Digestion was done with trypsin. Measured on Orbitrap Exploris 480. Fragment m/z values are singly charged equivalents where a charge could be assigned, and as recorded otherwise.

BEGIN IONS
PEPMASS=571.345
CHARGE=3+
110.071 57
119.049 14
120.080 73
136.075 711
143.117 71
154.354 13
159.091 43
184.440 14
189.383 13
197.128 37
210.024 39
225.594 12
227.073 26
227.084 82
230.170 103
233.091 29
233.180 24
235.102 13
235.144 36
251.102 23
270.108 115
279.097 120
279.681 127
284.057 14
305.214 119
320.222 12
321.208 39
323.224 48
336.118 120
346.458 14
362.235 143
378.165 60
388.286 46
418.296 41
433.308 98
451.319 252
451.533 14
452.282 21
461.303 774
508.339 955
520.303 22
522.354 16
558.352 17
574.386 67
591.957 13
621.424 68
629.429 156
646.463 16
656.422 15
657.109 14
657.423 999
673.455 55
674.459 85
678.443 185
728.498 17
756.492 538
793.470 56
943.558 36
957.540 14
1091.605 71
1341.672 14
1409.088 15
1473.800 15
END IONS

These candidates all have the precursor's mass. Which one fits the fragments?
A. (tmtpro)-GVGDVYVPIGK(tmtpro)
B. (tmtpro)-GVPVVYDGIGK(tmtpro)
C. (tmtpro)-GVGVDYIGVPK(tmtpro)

Option B. Matched b and y ions: 6 for A, 11 for B and 3 for C.

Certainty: 99%
Fragment ions:
136.075 Y immonium
197.128 int VP
251.102 int YD-CO
279.097 int YD
305.214 tag ion
336.118 int YDG
362.235 b1
378.165 int VYD
433.308 a2
451.319 y1
461.303 b2
508.339 y2
558.352 b3
621.424 y3
629.429 a4
657.423 b4
678.443 y4
728.498 a5
756.492 b5
793.470 y5
1091.605 b8